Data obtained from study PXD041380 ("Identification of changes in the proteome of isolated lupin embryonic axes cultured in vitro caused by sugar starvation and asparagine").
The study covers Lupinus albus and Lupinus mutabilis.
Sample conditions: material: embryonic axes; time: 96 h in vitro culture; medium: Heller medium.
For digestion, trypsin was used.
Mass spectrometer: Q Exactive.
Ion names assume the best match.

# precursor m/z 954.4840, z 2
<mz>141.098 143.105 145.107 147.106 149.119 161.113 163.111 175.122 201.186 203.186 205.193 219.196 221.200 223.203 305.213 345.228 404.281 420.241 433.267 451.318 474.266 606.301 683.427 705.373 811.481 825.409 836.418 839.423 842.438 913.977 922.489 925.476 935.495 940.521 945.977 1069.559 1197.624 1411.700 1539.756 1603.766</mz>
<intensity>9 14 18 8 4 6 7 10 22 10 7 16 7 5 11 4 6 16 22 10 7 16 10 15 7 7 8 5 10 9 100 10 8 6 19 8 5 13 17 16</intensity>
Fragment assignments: 922.49 (p-CH4SO²⁺) | 433.27 (b1) | 945.98 (p-NH3²⁺) | 1411.70 (y12-CH4SO) | 305.21 (cleaved tag) | 683.43 (y6) | 175.12 (y1) | 1069.56 (y9) | 811.48 (y7) | 940.52 (y8) | 1197.62 (y10) | 345.23 (y3)
Candidate: [+304.2054]-QM[+15.9949]MQEEQPLQVAR
Reliability: 60%
Also possible: [+304.2054]-QMM[+15.9949]QEEQPLQVAR [40%]
Observed mass: 1906.953 Da